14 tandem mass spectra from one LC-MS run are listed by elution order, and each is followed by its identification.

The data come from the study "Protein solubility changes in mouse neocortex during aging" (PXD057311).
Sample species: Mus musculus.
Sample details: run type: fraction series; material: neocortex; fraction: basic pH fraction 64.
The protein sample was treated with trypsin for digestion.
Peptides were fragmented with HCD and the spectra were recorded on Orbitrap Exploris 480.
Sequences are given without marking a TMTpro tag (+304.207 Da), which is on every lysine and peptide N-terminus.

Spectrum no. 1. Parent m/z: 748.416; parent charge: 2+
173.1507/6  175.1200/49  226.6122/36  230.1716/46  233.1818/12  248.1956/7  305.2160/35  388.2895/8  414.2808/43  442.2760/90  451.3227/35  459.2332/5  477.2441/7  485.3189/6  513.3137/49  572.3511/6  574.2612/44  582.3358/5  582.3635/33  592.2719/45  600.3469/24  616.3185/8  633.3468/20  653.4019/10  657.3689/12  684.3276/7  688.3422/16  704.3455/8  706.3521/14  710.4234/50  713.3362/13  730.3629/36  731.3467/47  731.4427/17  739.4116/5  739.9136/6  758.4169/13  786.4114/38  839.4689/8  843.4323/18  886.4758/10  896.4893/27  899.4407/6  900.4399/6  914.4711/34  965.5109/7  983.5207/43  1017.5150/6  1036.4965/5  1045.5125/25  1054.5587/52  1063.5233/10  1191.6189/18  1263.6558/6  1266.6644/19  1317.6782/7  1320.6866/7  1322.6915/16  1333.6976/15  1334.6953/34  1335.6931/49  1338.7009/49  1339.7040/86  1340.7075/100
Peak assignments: y1 +K = 451.3227, y2 +M = 582.3635, y3 +A = 653.4019, y4 +G = 710.4234, y5 +E = 839.4689, y6 +G = 896.4893, y7 +S = 983.5207, y8 +A = 1054.5587, b1 +H = 442.2760, b2 +A = 513.3137, b3 +S = 600.3469, b4 +G = 657.3689, b5 +E = 786.4114, b6 +G = 843.4323, b7 +A = 914.4711, b8 +M = 1045.5125, y7-H2O = 965.5109, b3-H2O = 582.3358, a1 = 414.2808, a2 = 485.3189, a3 = 572.3511, a5 = 758.4169, a7 = 886.4758, a8 = 1017.5150, parent-H2O(2+) = 739.4116, intact tag = 305.2160, parent-H2O(2+)+i = 739.9136
Top hit: HASGEGAMK
Chance of being right: 99%
Matched intensity: 44% | Cleavages seen: 8 of 8 | Protein: Guanylate cyclase soluble subunit beta-1 (Gucy1b1, O54865) | Species: Mus musculus | Precursor neutral mass: 1494.817 Da

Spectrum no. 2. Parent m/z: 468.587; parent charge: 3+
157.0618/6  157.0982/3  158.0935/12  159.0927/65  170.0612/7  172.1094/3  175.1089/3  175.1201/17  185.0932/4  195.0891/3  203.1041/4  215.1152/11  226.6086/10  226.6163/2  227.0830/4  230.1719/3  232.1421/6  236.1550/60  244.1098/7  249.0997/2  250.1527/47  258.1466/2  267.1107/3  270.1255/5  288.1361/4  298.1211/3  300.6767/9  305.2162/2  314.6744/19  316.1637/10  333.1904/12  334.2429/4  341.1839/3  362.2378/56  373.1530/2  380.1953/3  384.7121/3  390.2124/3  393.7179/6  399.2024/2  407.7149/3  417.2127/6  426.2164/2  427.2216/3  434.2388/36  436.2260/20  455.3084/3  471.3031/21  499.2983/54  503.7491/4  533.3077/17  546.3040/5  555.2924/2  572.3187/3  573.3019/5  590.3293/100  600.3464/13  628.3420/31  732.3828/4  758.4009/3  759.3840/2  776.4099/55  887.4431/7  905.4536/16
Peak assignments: y1 +R = 175.1201, y2 +G = 232.1421, y3 +T = 333.1904, y4 +T = 434.2388, y5 +V = 533.3077, y6 +G = 590.3293, y7 +W = 776.4099, y8 +E = 905.4536, b1 +G = 362.2378, b2 +H = 499.2983, b2(2+) = 250.1527, b3 +E = 628.3420, b3(2+) = 314.6744, b4(2+) +W = 407.7149, b5(2+) +G = 436.2260, y1-NH3 = 158.0935, y2-NH3 = 215.1152, y3-NH3 = 316.1637, y4-NH3 = 417.2127, y6-H2O = 572.3187, y6-NH3 = 573.3019, y7-H2O = 758.4009, y7-NH3 = 759.3840, y7-NH3(2+) = 380.1953, y8-H2O = 887.4431, b5-H2O(2+) = 427.2216, a1 = 334.2429, a2 = 471.3031, a3 = 600.3464, internal GV = 157.0982, internal TT-CO = 175.1089, internal TT-H2O = 185.0932, internal TT = 203.1041, internal WG = 244.1098, internal HE-H2O = 249.0997, internal GVT = 258.1466, internal HE = 267.1107, internal EWG = 373.1530, immonium W = 159.0927, intact tag = 305.2162
Top hit: GHEWGVTTGR
Chance of being right: 99%
Matched intensity: 82% | Cleavages seen: 9 of 9 | Protein: Adenylosuccinate synthetase isozyme 1 (Adss1, P28650) | Species: Mus musculus | Precursor neutral mass: 1402.739 Da

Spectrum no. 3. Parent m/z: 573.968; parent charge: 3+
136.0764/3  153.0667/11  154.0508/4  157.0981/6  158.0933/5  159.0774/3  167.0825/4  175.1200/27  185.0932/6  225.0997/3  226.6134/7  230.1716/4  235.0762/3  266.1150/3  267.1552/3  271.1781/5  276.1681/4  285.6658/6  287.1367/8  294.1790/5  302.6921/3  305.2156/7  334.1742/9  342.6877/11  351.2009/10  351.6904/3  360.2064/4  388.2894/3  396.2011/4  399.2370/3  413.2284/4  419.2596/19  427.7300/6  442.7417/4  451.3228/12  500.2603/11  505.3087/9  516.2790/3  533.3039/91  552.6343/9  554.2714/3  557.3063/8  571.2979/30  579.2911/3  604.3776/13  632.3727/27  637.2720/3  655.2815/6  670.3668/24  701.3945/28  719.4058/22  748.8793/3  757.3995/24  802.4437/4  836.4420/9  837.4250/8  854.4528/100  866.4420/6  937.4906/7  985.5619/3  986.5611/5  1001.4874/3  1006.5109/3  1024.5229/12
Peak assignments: y1 +R = 175.1200, y2 +T = 276.1681, y3 +H = 413.2284, y4 +S = 500.2603, y5 +A = 571.2979, y6 +V = 670.3668, y7 +S = 757.3995, y8 +P = 854.4528, y8(2+) = 427.7300, y9 +M(ox) = 1001.4874, b1 +N = 419.2596, b2 +N = 533.3039, b3 +V = 632.3727, b4 +S = 719.4058, b5 +M(ox) = 866.4420, y1-NH3 = 158.0933, y3-NH3 = 396.2011, y5-NH3 = 554.2714, y8-H2O = 836.4420, y8-NH3 = 837.4250, y9-CH4SO = 937.4906, y10-CH4SO = 1024.5229, b2-NH3 = 516.2790, b4-H2O = 701.3945, b5-CH4SO = 802.4437, a2 = 505.3087, a3 = 604.3776, parent-CH4SO(3+) = 552.6343, internal PS-CO = 157.0981, internal AS = 159.0774, internal PS-H2O = 167.0825, internal PS = 185.0932, internal SH = 225.0997, internal SM(ox) = 235.0762, internal PSVASH = 579.2911, intact tag = 305.2156
Top hit: NNVSM(ox)PSVASHTR
Chance of being right: 99%
Matched intensity: 78% | Cleavages seen: 12 of 12 | Protein: Kalirin (Kalrn, A2CG49) | Species: Mus musculus | Precursor neutral mass: 1718.882 Da

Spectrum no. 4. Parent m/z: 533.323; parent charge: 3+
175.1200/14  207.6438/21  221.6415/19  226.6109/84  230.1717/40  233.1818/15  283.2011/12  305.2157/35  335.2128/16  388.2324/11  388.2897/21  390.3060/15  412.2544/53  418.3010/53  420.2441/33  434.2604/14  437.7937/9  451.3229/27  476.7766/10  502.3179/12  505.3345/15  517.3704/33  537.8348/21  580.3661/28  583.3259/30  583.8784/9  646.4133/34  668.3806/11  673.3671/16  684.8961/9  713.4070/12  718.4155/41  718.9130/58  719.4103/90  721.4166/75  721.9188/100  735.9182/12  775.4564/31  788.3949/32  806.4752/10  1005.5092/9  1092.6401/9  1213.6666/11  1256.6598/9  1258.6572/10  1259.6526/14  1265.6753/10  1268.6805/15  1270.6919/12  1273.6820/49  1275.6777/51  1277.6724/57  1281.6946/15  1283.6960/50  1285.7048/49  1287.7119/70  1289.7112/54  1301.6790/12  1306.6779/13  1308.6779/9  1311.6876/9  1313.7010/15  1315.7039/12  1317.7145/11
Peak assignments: y1 +K = 451.3229, y2 +E = 580.3661, y4(2+) +SR = 412.2544, y5(2+) +E = 476.7766, b1 +L = 418.3010, b2 +V = 517.3704, b3 +E = 646.4133, b4 +E = 775.4564, y4-NH3 = 806.4752, a1 = 390.3060, intact tag = 305.2157
Top hit: LVEESREK
Chance of being right: 99%
Matched intensity: 19% | Cleavages seen: 6 of 7 | Protein: Ras suppressor protein 1 (Rsu1, Q01730) | Species: Mus musculus | Precursor neutral mass: 1596.947 Da

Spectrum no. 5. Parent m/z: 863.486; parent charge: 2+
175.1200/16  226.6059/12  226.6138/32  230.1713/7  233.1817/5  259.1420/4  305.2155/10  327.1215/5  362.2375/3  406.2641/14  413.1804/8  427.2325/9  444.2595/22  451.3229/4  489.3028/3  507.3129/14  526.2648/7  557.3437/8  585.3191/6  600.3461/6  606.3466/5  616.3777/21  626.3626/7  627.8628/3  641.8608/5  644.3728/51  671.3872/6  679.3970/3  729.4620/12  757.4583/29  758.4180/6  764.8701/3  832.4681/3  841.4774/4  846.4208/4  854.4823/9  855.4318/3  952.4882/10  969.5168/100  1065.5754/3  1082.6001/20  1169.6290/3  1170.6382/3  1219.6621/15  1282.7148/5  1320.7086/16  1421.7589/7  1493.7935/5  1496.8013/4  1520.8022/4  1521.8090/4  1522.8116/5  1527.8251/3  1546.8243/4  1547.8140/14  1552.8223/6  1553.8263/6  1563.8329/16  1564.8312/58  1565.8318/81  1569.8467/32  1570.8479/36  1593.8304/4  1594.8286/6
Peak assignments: y1 +R = 175.1200, y4 +PAT = 444.2595, y5 +L = 557.3437, y6 +N = 671.3872, y7 +S = 758.4180, y9 +PN = 969.5168, y10 +L = 1082.6001, y11 +H = 1219.6621, y12 +T = 1320.7086, b1 +T = 406.2641, b2 +T = 507.3129, b3 +H = 644.3728, b4 +L = 757.4583, b8 = 1169.6290, b8(2+) = 585.3191, b9 +L = 1282.7148, b9(2+) = 641.8608, y2-NH3 = 259.1420, y4-NH3 = 427.2325, y8-NH3 = 855.4318, y9-NH3 = 952.4882, y10-NH3 = 1065.5754, b2-H2O = 489.3028, b3-H2O = 626.3626, a3 = 616.3777, a4 = 729.4620, parent-H2O(2+) = 854.4823, internal PNSN = 413.1804, internal PNSNL = 526.2648, intact tag = 305.2155, b8+i = 1170.6382
Top hit: TTHLPNSNLPATR
Chance of being right: 99%
Matched intensity: 53% | Cleavages seen: 9 of 12 | Protein: A-type voltage-gated potassium channel KCND3 (Kcnd3, Q9Z0V1) | Species: Mus musculus | Precursor neutral mass: 1724.957 Da

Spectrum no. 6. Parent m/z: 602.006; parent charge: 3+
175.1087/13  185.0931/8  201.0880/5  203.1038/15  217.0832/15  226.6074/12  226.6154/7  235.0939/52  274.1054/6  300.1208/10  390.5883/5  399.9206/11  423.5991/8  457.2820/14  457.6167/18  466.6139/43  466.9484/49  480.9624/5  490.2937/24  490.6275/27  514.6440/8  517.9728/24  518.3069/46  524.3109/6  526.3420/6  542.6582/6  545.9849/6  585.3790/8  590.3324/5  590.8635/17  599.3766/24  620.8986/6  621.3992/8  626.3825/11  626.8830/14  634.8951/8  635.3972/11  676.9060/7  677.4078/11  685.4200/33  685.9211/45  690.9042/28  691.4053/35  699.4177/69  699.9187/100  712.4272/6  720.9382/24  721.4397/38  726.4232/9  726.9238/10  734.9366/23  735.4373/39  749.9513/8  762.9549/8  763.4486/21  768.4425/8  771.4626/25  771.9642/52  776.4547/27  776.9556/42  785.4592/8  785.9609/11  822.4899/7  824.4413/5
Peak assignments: y2 +TD = 235.0939, b8(2+) = 599.3766, b9(2+) +A = 634.8951, b10(2+) +E = 699.4177, b11(2+) +A = 734.9366, b12(2+) +T = 785.4592, y2-H2O = 217.0832, b7-NH3(2+) = 526.3420, b8-NH3(2+) = 590.8635, b9-NH3(2+) = 626.3825, b10-NH3(2+) = 690.9042, b11-NH3(2+) = 726.4232, b12-H2O(2+) = 776.4547, b9-NH3(2+)+i = 626.8830, b9(2+)+i = 635.3972, b10-NH3(2+)+i = 691.4053, b10(2+)+i = 699.9187, b11-NH3(2+)+i = 726.9238, b11(2+)+i = 735.4373, b12-H2O(2+)+i = 776.9556, b12(2+)+i = 785.9609
Top hit: RLIRGPAEAEATTD
Chance of being right: 90%
Matched intensity: 44% | Cleavages seen: 5 of 13 | Protein: Twinfilin-1 (Twf1, Q91YR1) | Species: Mus musculus | Precursor neutral mass: 1802.996 Da

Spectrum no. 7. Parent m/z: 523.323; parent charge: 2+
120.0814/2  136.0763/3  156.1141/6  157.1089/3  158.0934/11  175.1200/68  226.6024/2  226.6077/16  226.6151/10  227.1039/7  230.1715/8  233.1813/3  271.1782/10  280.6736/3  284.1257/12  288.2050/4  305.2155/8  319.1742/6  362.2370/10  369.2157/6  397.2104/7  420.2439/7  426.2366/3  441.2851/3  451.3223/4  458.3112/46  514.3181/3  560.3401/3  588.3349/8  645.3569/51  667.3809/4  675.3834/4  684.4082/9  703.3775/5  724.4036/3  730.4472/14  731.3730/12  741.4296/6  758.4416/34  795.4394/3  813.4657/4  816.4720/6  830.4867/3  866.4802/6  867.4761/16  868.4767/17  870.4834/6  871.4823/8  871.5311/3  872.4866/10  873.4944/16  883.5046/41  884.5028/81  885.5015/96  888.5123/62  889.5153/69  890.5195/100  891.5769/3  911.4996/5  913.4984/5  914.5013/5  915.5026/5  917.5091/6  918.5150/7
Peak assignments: y1 +R = 175.1200, y2 +L = 288.2050, y4 +GL = 458.3112, y6 +PE = 684.4082, b1 +G = 362.2370, b3 +PE = 588.3349, b4 +G = 645.3569, b5 +L = 758.4416, b6 +L = 871.5311, y1-H2O = 157.1089, y1-NH3 = 158.0934, y2-NH3 = 271.1782, y6-NH3 = 667.3809, b2-H2O = 441.2851, a3 = 560.3401, a5 = 730.4472, parent-H2O(2+) = 514.3181, internal PEG = 284.1257, internal PEGL = 397.2104, intact tag = 305.2155
Top hit: GPEGLLR
Chance of being right: 95%
Matched intensity: 31% | Cleavages seen: 5 of 6 | Protein: C-type lectin domain family 2 member L (Clec2l, P0C7M9) | Species: Mus musculus | Precursor neutral mass: 1044.631 Da

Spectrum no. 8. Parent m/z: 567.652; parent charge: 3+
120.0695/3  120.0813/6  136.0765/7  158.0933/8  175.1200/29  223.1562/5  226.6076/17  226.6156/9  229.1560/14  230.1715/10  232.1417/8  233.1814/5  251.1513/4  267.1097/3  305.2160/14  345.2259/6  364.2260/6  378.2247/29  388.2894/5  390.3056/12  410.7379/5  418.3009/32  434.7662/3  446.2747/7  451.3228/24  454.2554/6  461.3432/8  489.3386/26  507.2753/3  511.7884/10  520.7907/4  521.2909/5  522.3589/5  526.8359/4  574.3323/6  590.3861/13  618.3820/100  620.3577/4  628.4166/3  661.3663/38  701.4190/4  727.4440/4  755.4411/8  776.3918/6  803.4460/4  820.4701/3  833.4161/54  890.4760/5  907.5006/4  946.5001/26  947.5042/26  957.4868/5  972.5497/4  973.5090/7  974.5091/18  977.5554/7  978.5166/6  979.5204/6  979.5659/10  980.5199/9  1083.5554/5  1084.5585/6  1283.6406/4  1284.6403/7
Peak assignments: y1 +R = 175.1200, y2 +G = 232.1417, y3 +L = 345.2259, y4 +T = 446.2747, y5 +Q = 574.3323, y6 +S = 661.3663, y7 +D = 776.3918, y8 +G = 833.4161, y9 +L = 946.5001, y10 +H = 1083.5554, y12 +AE = 1283.6406, b1 +I = 418.3009, b2 +A = 489.3386, b3 +E = 618.3820, b4 +H = 755.4411, b4(2+) = 378.2247, b5(2+) +L = 434.7662, b7(2+) +GD = 520.7907, y1-NH3 = 158.0933, b7-H2O(2+) = 511.7884, a1 = 390.3056, a2 = 461.3432, a3 = 590.3861, a4 = 727.4440, internal HL-CO = 223.1562, internal HL = 251.1513, internal EH = 267.1097, intact tag = 305.2160, b7(2+)+i = 521.2909, y9+i = 947.5042, y10+i = 1084.5585, y12+i = 1284.6403
Top hit: IAEHLGDSQTLGR
Chance of being right: 99%
Matched intensity: 69% | Cleavages seen: 12 of 12 | Protein: 1-phosphatidylinositol 3-phosphate 5-kinase (Pikfyve, Q9Z1T6) | Species: Mus musculus | Precursor neutral mass: 1699.934 Da

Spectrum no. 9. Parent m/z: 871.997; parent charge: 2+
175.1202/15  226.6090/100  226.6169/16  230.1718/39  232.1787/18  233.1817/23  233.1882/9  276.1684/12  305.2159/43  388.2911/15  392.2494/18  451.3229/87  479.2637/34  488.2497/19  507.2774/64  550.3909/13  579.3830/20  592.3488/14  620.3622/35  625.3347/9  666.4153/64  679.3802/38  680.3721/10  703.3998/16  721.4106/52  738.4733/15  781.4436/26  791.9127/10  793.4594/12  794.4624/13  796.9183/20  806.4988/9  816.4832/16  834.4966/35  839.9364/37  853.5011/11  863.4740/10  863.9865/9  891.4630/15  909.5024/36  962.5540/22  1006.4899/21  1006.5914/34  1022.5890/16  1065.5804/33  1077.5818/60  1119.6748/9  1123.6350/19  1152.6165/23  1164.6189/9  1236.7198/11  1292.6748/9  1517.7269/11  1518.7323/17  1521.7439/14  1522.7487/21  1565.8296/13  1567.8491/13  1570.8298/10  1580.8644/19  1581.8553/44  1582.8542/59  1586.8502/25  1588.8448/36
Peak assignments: y1 +K = 451.3229, y2 +Q = 579.3830, y3 +S = 666.4153, y4 +D = 781.4436, y5 +Q = 909.5024, y6 +L = 1022.5890, y7 +T = 1123.6350, y8 +L = 1236.7198, b1 +S = 392.2494, b2 +D = 507.2774, b3 +L = 620.3622, b4 +T = 721.4106, b5 +L = 834.4966, b6 +Q = 962.5540, b7 +D = 1077.5818, b8 +S = 1164.6189, b9 +Q = 1292.6748, b4-H2O = 703.3998, b5-H2O = 816.4832, a5 = 806.4988, intact tag = 305.2159
Top hit: SDLTLQDSQK
Chance of being right: 99%
Matched intensity: 42% | Cleavages seen: 9 of 9 | Protein: Pleckstrin homology domain containing, family G (with RhoGef domain) member 1 (Plekhg1, A0A5F8MPP0) | Species: Mus musculus | Precursor neutral mass: 1741.979 Da

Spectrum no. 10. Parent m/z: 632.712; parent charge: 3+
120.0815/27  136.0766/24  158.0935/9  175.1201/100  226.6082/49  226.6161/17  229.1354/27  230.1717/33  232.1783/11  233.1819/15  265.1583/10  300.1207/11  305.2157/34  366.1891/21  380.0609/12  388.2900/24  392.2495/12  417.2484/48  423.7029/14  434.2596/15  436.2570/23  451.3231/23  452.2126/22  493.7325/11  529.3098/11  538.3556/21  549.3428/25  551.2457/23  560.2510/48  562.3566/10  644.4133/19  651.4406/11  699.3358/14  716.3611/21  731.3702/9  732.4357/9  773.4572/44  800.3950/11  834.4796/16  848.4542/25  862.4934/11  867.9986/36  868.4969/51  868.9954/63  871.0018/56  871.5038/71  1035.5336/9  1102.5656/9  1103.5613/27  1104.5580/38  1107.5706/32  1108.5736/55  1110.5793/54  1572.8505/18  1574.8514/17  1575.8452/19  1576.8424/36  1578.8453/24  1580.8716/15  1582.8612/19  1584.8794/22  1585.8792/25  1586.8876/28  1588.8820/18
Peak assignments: y1 +R = 175.1201, y6 = 644.4133, y7 +E = 773.4572, b1 +E = 434.2596, y1-NH3 = 158.0935, intact tag = 305.2157
Top hit: EAAKDELSVGLR
Chance of being right: 90%
Matched intensity: 13% | Cleavages seen: 4 of 11 | Protein: Unconventional myosin-XVIIIa (Myo18a, A0A4Y5WWJ7) | Species: Mus musculus | Precursor neutral mass: 1895.114 Da

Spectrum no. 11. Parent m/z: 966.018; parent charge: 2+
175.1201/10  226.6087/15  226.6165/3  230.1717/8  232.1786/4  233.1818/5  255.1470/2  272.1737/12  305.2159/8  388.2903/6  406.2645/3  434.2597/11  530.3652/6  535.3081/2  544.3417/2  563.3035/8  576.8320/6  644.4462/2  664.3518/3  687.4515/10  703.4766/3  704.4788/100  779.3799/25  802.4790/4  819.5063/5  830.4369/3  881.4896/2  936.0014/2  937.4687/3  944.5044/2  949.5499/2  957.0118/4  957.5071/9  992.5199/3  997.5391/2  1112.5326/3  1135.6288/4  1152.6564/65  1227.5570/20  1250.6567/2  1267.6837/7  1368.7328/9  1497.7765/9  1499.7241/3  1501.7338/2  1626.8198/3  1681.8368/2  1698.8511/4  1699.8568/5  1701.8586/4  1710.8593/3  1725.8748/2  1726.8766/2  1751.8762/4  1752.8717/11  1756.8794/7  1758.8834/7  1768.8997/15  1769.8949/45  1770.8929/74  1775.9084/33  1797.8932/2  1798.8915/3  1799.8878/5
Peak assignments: y1 +R = 175.1201, y2 +P = 272.1737, y3 +K = 704.4788, y4 +D = 819.5063, y6 +WF = 1152.6564, y6(2+) = 576.8320, y7 +D = 1267.6837, y8 +T = 1368.7328, y9 +E = 1497.7765, b1 +E = 434.2597, b2 +E = 563.3035, b3 +T = 664.3518, b4 +D = 779.3799, b6 +WF = 1112.5326, b7 +D = 1227.5570, b8(2+) +K = 830.4369, y2-NH3 = 255.1470, y3-NH3 = 687.4515, y4-NH3 = 802.4790, y5-NH3 = 949.5499, y6-NH3 = 1135.6288, y7-NH3 = 1250.6567, a1 = 406.2645, a2 = 535.3081, parent-H2O(2+) = 957.0118, parent-NH3(2+) = 957.5071, internal KP = 530.3652, internal WFDK = 881.4896, intact tag = 305.2159
Top hit: EETDWFDKPR
Chance of being right: 99%
Matched intensity: 55% | Cleavages seen: 8 of 9 | Precursor neutral mass: 1930.021 Da

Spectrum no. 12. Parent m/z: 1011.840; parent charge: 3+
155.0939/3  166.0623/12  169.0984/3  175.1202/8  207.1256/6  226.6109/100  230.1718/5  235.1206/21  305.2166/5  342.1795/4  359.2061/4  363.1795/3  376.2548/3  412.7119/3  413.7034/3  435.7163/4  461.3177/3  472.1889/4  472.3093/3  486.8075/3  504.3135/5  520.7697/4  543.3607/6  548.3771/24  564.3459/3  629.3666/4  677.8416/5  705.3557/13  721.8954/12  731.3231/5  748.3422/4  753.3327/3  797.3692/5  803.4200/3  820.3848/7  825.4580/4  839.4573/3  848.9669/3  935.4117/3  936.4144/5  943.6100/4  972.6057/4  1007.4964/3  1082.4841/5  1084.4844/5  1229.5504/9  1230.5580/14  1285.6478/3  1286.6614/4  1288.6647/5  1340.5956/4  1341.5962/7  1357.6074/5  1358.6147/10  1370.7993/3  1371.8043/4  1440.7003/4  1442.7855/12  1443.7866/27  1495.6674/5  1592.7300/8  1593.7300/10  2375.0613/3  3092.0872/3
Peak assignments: y1 +R = 175.1202, y3 +PS = 359.2061, y7 = 705.3557, y8 +D = 820.3848, y9 +D = 935.4117, y10 +F = 1082.4841, y11 +F = 1229.5504, y12 +Q = 1357.6074, b1 +R = 461.3177, b11 = 1442.7855, b11(2+) = 721.8954, y3-NH3 = 342.1795, y12-NH3 = 1340.5956, b2-NH3 = 543.3607, intact tag = 305.2166, y11+i = 1230.5580
Top hit: RVPVSQPGMADPHQFFDDTSSAPSR
Chance of being right: 90%
Matched intensity: 24% | Cleavages seen: 10 of 24 | Protein: Protein YIF1B (Yif1b, Q9CX30) | Species: Mus musculus | Precursor neutral mass: 3032.498 Da

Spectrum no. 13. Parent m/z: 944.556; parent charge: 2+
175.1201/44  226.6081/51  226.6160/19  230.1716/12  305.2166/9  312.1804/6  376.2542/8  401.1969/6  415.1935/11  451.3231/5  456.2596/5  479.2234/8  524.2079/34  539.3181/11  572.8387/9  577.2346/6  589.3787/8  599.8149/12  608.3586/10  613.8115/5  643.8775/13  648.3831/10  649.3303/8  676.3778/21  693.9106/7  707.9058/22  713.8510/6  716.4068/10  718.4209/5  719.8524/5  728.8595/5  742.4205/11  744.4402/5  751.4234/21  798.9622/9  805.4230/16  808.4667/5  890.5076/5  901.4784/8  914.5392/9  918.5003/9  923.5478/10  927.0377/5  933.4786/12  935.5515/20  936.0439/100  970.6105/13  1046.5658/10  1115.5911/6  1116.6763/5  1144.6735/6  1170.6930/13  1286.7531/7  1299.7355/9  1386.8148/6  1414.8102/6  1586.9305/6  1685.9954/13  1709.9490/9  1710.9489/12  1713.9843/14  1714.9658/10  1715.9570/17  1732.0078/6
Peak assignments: y1 +R = 175.1201, y7 = 744.4402, y9 +LL = 970.6105, y11 +AE = 1170.6930, y12 +E = 1299.7355, b2 +QR = 589.3787, b3 +E = 718.4209, b5 +AE = 918.5003, b7 +LL = 1144.6735, b7(2+) = 572.8387, b8(2+) +A = 608.3586, b9 +A = 1286.7531, b9(2+) = 643.8775, b10 +Q = 1414.8102, b10(2+) = 707.9058, b11(2+) +S = 751.4234, b13 +LV = 1713.9843, b5-NH3 = 901.4784, b11-H2O(2+) = 742.4205, b12-H2O(2+) = 798.9622, a5 = 890.5076, a7 = 1116.6763, a10 = 1386.8148, a13 = 1685.9954, parent-H2O(2+) = 935.5515, parent-NH3(2+) = 936.0439, intact tag = 305.2166
Top hit: QREAELLAAQSLVR
Chance of being right: 99%
Matched intensity: 50% | Cleavages seen: 9 of 13 | Protein: Huntingtin-interacting protein 1-related protein (Hip1r, Q9JKY5) | Species: Mus musculus | Precursor neutral mass: 1887.097 Da

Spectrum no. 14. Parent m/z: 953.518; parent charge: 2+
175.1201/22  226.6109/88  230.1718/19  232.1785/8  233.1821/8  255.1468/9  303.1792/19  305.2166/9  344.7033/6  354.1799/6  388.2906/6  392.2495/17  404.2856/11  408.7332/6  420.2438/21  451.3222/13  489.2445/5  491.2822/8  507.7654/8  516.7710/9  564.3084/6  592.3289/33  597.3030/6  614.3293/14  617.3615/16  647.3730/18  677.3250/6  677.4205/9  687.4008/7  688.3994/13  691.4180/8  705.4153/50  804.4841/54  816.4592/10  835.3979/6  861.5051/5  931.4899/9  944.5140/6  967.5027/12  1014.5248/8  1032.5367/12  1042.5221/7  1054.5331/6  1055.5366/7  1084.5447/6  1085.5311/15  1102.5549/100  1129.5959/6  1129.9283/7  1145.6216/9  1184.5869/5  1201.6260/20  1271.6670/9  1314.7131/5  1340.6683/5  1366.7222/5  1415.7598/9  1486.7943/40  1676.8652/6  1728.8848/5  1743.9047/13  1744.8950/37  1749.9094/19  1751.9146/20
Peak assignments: y1 +R = 175.1201, y2 +Q = 303.1792, y4 +GE = 489.2445, y6 +TS = 677.3250, y8 +GT = 835.3979, y11 +PGL = 1102.5549, y12 +V = 1201.6260, y13 +L = 1314.7131, y14 +T = 1415.7598, y15 +A = 1486.7943, b1 +D = 420.2438, b2 +A = 491.2822, b3 +T = 592.3289, b4 +L = 705.4153, b5 +V = 804.4841, y11-H2O = 1084.5447, y11-NH3 = 1085.5311, b4-H2O = 687.4008, a1 = 392.2495, a4 = 677.4205, parent-H2O(2+) = 944.5140, intact tag = 305.2166
Top hit: DATLVPGLGTTSGEQR
Chance of being right: 99%
Matched intensity: 48% | Cleavages seen: 10 of 15 | Protein: non-specific serine/threonine protein kinase (Lmtk3, A0A3B2WCD2) | Species: Mus musculus | Precursor neutral mass: 1905.021 Da